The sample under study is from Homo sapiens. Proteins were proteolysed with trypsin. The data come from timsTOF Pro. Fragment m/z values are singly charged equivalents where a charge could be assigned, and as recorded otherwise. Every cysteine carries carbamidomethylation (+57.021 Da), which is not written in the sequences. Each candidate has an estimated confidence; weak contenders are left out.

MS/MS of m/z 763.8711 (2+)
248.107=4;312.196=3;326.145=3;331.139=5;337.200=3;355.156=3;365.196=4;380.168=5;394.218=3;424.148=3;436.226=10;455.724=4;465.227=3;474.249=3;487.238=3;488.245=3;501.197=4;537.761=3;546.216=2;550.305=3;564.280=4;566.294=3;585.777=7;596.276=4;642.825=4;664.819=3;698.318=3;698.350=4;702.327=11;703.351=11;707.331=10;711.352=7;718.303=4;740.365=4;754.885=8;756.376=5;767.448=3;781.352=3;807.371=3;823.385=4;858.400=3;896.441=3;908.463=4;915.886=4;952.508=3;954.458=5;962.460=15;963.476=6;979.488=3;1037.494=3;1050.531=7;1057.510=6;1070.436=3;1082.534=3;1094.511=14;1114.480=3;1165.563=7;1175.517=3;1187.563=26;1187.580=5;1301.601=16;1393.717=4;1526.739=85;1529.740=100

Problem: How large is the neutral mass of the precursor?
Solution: First m/z − 1.00728, then × 2: 1525.728 Da.

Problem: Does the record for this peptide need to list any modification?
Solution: No, there is none to report.

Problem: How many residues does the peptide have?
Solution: It has 14 residues.

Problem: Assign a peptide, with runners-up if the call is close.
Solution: LPEPQPYPGAPHHS (99%)

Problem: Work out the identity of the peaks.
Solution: a3+ = 312.196, y3+ = 380.168, y11-NH3++ = 585.777, b12++ = 642.825, y13-H2O++ = 698.318, y7+ = 702.327, y13++ = 707.331, b13++ = 711.352, y9+ = 962.460, b9+ = 979.488, b10+ = 1050.531, y11+ = 1187.563, precursor+ = 1526.739

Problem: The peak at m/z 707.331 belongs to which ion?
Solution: m/z 707.331: y13++, the last 13 residues (PEPQPYPGAPHHS), charge 2+.